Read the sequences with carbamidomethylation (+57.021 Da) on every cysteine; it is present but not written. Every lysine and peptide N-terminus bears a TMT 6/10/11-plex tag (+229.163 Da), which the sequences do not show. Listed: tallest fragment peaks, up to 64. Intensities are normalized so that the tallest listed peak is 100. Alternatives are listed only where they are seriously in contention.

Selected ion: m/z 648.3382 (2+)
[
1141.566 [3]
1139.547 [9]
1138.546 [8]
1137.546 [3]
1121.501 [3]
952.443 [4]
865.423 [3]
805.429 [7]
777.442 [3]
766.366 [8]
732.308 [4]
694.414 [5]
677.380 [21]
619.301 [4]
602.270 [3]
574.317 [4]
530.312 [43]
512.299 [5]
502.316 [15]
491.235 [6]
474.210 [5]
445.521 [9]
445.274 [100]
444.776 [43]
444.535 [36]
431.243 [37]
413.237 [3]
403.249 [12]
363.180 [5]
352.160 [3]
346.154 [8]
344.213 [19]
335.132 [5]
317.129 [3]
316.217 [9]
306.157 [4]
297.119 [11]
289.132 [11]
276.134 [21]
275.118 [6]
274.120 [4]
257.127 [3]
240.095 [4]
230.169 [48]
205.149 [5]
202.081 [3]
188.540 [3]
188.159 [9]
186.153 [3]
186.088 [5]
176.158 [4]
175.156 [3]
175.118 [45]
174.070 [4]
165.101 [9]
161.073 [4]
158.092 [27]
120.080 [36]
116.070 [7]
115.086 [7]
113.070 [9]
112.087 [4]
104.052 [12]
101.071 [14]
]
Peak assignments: 175.12 y1 +R, 306.16 y2 +M, 363.18 y3 +G, 491.24 y4 +Q, 619.30 y5 +Q, 766.37 y6 +F, 865.42 y7 +V, 344.21 b1 +N, 431.24 b2 +S, 530.31 b3 +V, 677.38 b4 +F, 805.43 b5 +Q, 158.09 y1-NH3, 289.13 y2-NH3, 346.15 y3-NH3, 474.21 y4-NH3, 602.27 y5-NH3, 413.24 b2-H2O, 512.30 b3-H2O, 316.22 a1, 403.25 a2, 502.32 a3, 777.44 a5, 186.09 int QG, 257.13 int QQ, 276.13 int FQ, 317.13 int QGM, 101.07 imm Q, 104.05 imm M, 112.09 imm R-NH3, 120.08 imm F, 230.17 cleaved tag
Putative peptide: NSVFQQGMR (confidence 0.99)
Molecular formula: C52[13C]4H91N16[15N]O16S | Calculated mass: 1294.6655 Da | Order not fixed by the main ion series: none

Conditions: Organism(s): Sparus aurata. The sample was digested using trypsin. Frag. method: HCD.